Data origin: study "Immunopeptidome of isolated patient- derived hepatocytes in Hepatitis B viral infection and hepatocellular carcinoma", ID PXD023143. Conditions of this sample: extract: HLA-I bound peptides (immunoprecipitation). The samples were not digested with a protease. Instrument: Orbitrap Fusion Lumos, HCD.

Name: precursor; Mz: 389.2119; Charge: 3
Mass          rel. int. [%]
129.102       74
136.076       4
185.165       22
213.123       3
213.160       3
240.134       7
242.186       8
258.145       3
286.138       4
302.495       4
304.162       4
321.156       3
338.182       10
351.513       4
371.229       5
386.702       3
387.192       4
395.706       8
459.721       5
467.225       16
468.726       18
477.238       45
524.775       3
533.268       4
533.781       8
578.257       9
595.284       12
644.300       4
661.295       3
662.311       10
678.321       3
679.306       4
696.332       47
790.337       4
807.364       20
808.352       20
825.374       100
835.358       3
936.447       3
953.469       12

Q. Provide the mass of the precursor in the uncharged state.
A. That works out to 1164.614 Da: (m/z − 1.00728) × 3.

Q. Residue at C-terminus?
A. That is tyrosine (Y).

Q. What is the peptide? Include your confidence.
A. VIKETQERY
Assignment confidence: very high

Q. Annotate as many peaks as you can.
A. 136.076 (immonium Y) | 185.165 (a2) | 213.160 (b2) | 240.134 (internal-KE-H2O) | 242.186 (internal-IK) | 258.145 (internal-KE) | 321.156 (y2-NH3) | 338.182 (y2) | 371.229 (internal-IKE) | 467.225 (y3) | 468.726 (y7-NH3 2+) | 477.238 (y7 2+) | 524.775 (y8-H2O 2+) | 533.781 (y8 2+) | 578.257 (y4-NH3) | 595.284 (y4) | 678.321 (y5-H2O) | 679.306 (y5-NH3) | 696.332 (y5) | 807.364 (y6-H2O) | 808.352 (y6-NH3) | 825.374 (y6) | 936.447 (y7-NH3) | 953.469 (y7)

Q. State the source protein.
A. Bromodomain-containing protein 8 (BRD8, Q9H0E9), residues 111 to 119.

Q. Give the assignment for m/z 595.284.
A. The signal at m/z 595.284 corresponds to y4, namely the last 4 residues (QERY), charge 1+.

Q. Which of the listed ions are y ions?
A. y2, y3, y4, y5, y6, y7 and y8.

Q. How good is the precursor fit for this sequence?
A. Expected m/z 389.2119; deviation 0.0 ppm.